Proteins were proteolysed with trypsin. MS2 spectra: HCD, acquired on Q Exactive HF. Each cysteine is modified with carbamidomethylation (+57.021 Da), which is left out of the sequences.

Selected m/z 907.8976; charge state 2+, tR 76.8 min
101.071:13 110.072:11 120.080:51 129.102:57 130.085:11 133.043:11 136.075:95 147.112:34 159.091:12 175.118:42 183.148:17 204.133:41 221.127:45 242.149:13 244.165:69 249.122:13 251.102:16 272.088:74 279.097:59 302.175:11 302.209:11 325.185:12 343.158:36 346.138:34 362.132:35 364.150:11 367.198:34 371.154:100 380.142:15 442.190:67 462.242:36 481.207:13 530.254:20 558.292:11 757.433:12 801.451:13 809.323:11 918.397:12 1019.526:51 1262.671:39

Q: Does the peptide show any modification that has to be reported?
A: None.

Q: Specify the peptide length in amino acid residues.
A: 14 residues.

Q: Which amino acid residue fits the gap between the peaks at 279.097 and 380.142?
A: The match is threonine (T): gap 101.045, residue mass 101.048.

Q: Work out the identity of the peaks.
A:
147.112  y1+
204.133  y2+
367.198  y3+
530.254  y4+
918.397  y7+
279.097  b2+
380.142  b3+
129.102  y1-H2O+
130.085  y1-NH3+
362.132  b3-H2O+
251.102  a2+
346.138  internal DTF-H2O
364.150  internal DTF
101.071  imm(Q)
120.080  imm(F)
133.043  imm(C(cam))
136.075  imm(Y)

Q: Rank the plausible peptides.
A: YDTFLQECVEYYGK - firm

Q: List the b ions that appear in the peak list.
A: b2 and b3.

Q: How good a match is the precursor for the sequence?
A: The mass error is -3.4 ppm, as the calculated m/z is 907.9007.